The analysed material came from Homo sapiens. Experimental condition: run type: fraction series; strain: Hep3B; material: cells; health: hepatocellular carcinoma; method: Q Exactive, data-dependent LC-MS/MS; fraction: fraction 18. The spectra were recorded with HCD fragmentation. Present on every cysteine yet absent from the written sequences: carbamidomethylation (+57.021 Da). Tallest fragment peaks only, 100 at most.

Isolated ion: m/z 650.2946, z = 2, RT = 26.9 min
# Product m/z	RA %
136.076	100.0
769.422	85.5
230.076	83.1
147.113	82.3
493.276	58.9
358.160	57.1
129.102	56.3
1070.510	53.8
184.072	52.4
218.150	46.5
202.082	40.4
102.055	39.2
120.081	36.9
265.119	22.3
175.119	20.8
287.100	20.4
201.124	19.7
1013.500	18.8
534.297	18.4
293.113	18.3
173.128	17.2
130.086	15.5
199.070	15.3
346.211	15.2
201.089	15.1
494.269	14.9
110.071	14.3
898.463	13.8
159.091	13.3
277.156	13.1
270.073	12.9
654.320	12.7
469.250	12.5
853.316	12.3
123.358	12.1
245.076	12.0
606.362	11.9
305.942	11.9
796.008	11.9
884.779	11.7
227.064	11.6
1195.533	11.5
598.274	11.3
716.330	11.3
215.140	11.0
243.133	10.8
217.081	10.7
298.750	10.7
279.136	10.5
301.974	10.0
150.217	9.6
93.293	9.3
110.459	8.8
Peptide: NDGN(+0.98)EYLFQAK
How sure: high
Other contenders: n/a
Error: -2.5 ppm
Source protein: Spectrin beta chain, non-erythrocytic 1 (SPTBN1, Q01082)
Position in protein: 2280-2290
Precursor neutral mass: 1298.575 Da
Residues the ladder does not order: N1-D2
Peak identities: y1 147.113 | y2 218.150 | y3 346.211 | y4 493.276 | y5 606.362 | y6 769.422 | y7 898.463 | y8 1013.500 | y9 1070.510 | b2 230.076 | b3 287.100 | y1-H2O 129.102 | y1-NH3 130.086 | y2-NH3 201.124 | b3-NH3 270.073 | a2 202.082 | int. N(+0.98)E-CO 217.081 | int. N(+0.98)E-H2O 227.064 | int. N(+0.98)E 245.076 | int. EY-CO 265.119 | int. YL 277.156 | int. EY 293.113 | immonium E 102.055 | immonium F 120.081 | immonium Y 136.076